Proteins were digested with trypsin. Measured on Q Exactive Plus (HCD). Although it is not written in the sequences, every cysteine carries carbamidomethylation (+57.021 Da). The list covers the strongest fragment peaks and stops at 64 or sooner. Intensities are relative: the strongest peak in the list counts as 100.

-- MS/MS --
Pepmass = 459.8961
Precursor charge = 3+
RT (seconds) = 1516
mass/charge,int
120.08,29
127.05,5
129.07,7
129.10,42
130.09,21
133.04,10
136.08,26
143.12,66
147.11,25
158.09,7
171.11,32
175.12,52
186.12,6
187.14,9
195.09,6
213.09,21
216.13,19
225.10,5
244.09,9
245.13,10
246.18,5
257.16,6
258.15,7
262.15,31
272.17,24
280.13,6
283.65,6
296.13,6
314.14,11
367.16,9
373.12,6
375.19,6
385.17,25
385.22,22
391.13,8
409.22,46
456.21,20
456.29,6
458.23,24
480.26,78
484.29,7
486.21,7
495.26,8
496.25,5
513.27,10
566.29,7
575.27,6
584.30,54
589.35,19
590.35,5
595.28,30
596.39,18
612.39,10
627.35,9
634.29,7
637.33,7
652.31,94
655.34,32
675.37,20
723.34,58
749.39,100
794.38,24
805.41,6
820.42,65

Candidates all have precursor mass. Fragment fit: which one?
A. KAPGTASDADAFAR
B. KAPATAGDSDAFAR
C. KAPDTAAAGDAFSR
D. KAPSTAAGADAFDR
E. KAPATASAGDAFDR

C: KAPDTAAAGDAFSR.

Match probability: 99%
Assigned peaks: 120.08 [F immonium], 129.07 [int(AG)], 158.09 [y1-NH3], 175.12 [y1], 213.09 [int(PD)], 244.09 [int(AGD)], 245.13 [y2-NH3], 262.15 [y2], 283.65 [b6-H2O 2+], 296.13 [int(PDT-H2O)], 314.14 [int(PDT)], 385.17 [int(APDT)], 409.22 [y3], 456.21 [int(PDTAA)], 480.26 [y4], 495.26 [b5-H2O], 513.27 [b5], 566.29 [b6-H2O], 584.30 [b6], 595.28 [y5], 627.35 [a7], 634.29 [y6-H2O], 637.33 [b7-H2O], 652.31 [y6], 655.34 [b7], 723.34 [y7], 794.38 [y8]